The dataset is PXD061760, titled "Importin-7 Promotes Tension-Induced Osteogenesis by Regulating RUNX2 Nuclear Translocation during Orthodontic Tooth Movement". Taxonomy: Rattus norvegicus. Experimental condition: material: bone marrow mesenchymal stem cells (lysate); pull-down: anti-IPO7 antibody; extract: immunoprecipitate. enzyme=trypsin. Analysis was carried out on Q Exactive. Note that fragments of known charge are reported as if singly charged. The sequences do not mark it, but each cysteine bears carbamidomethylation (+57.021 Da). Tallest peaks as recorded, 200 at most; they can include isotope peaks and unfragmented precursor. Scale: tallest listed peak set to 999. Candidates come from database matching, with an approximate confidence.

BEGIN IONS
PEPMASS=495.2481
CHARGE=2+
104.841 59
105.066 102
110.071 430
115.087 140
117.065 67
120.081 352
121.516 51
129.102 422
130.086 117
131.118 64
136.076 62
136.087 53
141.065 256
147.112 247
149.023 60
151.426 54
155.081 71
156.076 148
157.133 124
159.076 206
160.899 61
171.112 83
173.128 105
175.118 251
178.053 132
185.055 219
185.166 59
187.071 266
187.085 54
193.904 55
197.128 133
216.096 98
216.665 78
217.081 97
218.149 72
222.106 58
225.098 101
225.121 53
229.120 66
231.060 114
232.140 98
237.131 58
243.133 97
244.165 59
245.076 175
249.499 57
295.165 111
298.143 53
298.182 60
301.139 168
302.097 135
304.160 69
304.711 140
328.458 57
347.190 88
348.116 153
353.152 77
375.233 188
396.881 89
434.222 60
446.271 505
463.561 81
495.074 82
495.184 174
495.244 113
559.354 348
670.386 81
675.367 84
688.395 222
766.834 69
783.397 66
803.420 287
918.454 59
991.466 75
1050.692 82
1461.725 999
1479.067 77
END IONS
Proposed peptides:
1. ADDELASLR: 99%
Formula: C40H68N12O17 | Calculated mass: 988.4825 Da | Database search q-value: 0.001 | From protein: Nestin (Nes, P21263) | Protein positions: 56-64 | Protein's organism: Rattus norvegicus | Residues whose order the peaks leave open: S7-L8
Fragment assignments: 175.12 is y1 | 375.23 is y3 | 446.27 is y4 | 559.35 is y5 | 688.40 is y6 | 803.42 is y7 | 918.45 is y8 | 187.07 is b2 | 302.10 is b3 | 670.39 is y6-H2O | 159.08 is a2 | 495.24 is parent++